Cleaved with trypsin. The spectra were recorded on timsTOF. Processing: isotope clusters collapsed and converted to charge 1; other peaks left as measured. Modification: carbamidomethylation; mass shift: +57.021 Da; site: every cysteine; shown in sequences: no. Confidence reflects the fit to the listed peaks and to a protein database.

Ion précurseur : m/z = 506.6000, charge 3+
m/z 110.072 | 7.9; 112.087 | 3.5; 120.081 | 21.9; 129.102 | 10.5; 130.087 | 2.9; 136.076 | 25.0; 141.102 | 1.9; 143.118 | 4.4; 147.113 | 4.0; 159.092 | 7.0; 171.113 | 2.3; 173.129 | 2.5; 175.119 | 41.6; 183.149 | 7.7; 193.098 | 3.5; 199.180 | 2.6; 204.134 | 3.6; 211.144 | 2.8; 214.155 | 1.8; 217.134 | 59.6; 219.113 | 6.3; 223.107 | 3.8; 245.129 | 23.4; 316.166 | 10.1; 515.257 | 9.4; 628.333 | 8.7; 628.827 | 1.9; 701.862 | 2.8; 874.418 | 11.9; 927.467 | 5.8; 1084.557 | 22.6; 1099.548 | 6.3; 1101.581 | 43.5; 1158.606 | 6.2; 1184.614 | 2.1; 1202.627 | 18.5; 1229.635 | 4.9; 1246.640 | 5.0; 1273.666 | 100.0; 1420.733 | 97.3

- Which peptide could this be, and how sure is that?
  PFATPLGYRPQDR
Reliability: 0.99

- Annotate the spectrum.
  1273.666 y11+, 1420.733 y12+, 217.134 a2+, 1101.581 y9+, 175.119 y1+, 136.076 imm. Y, 245.129 b2+, 1084.557 y9-NH3+, 120.081 imm. F, 1202.627 y10+, 874.418 y7-NH3+, 316.166 b3+, 515.257 y4+, 628.333 y11-H2O++, 183.149 int(PL-CO), 219.113 int(FA), 143.118 int(LG-CO), 112.087 imm. R-NH3, 211.144 int(PL), 701.862 y12-H2O++, 171.113 int(LG), 1184.614 y10-H2O+, 628.827 y11-NH3++